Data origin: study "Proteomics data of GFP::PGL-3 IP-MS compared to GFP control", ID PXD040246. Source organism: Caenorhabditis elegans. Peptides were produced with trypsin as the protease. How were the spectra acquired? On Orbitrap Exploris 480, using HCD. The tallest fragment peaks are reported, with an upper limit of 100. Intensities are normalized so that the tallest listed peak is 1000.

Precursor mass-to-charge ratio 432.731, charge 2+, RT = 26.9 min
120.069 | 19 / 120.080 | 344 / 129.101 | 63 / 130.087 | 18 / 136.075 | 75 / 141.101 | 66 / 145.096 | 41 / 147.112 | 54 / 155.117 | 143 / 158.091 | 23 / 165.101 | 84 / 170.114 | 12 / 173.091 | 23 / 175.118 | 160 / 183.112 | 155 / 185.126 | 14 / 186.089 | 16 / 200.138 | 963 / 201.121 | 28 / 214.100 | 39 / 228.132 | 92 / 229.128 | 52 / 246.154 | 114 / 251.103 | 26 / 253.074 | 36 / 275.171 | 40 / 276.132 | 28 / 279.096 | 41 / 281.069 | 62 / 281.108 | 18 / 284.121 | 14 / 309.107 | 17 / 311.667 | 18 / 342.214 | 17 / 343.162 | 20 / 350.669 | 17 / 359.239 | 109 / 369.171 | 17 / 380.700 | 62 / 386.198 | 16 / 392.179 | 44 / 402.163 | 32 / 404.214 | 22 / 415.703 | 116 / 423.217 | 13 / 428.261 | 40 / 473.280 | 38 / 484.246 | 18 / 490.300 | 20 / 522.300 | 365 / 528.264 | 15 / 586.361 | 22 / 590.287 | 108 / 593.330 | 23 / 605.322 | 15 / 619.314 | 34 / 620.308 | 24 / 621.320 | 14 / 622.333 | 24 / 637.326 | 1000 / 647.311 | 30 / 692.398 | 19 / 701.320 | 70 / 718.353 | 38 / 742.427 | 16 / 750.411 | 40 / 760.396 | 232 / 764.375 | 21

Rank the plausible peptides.
#1 NIDYLAR | very high

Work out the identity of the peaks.
imm Y (136.075), y1-NH3 (158.091), y1 (175.118), int. LA (185.126), a2 (200.138), b2 (228.132), y2-NH3 (229.128), y2 (246.154), int. DY-CO (251.103), int. DY (279.096), y3-NH3 (342.214), b3 (343.162), y3 (359.239), int. IDY (392.179), y4 (522.300), y5 (637.326), y6 (750.411)

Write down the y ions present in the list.
y1, y2, y3, y4, y5 and y6.

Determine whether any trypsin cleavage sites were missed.
Missed sites: 0.